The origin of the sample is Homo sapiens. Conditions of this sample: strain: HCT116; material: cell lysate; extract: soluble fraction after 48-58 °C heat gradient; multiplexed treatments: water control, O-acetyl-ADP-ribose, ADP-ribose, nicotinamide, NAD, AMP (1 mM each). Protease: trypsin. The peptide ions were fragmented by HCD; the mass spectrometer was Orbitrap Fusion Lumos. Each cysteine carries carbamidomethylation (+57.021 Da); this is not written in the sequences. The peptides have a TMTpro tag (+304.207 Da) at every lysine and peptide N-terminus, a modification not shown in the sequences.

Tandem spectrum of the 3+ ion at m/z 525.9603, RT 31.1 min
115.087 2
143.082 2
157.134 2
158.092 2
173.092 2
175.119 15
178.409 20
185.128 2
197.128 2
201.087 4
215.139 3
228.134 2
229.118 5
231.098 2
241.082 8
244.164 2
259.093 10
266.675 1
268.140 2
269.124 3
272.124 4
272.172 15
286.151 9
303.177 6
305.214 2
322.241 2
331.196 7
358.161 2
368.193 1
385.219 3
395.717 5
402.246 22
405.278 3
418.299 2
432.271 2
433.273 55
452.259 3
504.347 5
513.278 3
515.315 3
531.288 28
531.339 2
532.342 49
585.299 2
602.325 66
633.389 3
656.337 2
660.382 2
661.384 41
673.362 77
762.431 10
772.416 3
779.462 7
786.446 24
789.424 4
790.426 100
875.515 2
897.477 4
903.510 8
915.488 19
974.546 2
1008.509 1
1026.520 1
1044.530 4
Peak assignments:
| m/z | ion |
|---|---|
| 790.426 | b4 |
| 673.362 | y6 |
| 602.325 | y5 |
| 433.273 | b1 |
| 532.342 | b2 |
| 661.384 | b3 |
| 531.288 | y4 |
| 786.446 | y7 |
| 402.246 | y3 |
| 915.488 | y8 |
| 175.119 | y1 |
| 259.093 | internal EE |
| 762.431 | a4 |
| 286.151 | y2-NH3 |
| 903.510 | b5 |
| 241.082 | internal EE-H2O |
| 303.177 | y2 |
| 504.347 | a2 |
| 229.118 | internal VE |
| 1044.530 | y9 |
| 897.477 | y8-H2O |
| 201.087 | internal AE |
| 272.124 | internal AAE |
| 515.315 | b2-NH3 |
| 405.278 | a1 |
| 385.219 | y3-NH3 |
| 772.416 | b4-H2O |
| 513.278 | y4-H2O |
| 633.389 | a3 |
| 305.214 | intact tag |
| 157.134 | internal LA-CO |
| 115.087 | internal AA-CO |
| 974.546 | b6 |
| 228.134 | internal VQ |
| 185.128 | internal LA |
| 143.082 | internal AA |
| 656.337 | y6-NH3 |
| 358.161 | internal VEE |
| 173.092 | internal AE-CO |
| 158.092 | y1-NH3 |
| 585.299 | y5-NH3 |
| 231.098 | internal EE-CO |
| 875.515 | a5 |
| 1026.520 | y9-H2O |
First choice: QVEELAAEVQR - 0.99
Monoisotopic mass: 1574.8589 Da
Matched intensity: 88%
Residues the ladder does not order: none